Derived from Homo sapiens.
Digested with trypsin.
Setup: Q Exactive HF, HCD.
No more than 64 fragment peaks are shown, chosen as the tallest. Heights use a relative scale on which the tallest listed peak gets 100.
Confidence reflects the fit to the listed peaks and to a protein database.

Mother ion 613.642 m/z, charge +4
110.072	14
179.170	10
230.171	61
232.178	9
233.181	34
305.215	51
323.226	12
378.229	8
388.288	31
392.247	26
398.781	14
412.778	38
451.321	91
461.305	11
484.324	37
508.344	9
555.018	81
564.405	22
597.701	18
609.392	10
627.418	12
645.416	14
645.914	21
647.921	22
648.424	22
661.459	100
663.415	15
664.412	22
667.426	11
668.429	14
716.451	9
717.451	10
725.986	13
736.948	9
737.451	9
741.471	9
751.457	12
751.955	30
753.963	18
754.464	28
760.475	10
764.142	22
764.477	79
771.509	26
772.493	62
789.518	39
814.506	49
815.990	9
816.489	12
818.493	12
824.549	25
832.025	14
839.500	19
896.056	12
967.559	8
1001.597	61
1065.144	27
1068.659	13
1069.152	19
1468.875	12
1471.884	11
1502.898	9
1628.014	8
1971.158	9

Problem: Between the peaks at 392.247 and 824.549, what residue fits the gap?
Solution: A gap of 432.302 fits lysine (K) with a TMTpro tag, residue mass 432.302.

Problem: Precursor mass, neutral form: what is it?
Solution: 2450.539 Da, found by subtracting 1.00728 from the m/z and multiplying the difference by 4.

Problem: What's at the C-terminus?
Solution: K = lysine.

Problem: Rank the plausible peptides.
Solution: [+304.2071]-SK[+304.2071]PPK[+304.2071]PDQPLK[+304.2071], confident

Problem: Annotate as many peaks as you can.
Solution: 305.215 whole tag | 392.247 b1 | 412.778 b2 2+ | 451.321 y1 | 461.305 b3 2+ | 484.324 b5 3+ | 555.018 b7 3+ | 564.405 y2 | 597.701 b8 3+ | 627.418 internal K[+304.2071]PP | 661.459 y3 | 717.451 y7 2+ | 725.986 b5 2+ | 771.509 y4-H2O | 772.493 y4-NH3 | 789.518 y4 | 814.506 y9 2+ | 824.549 b2 | 832.025 b7 2+ | 839.500 internal PPK[+304.2071]PD | 896.056 b8 2+ | 967.559 internal PPK[+304.2071]PDQ | 1001.597 y6 | 1628.014 y9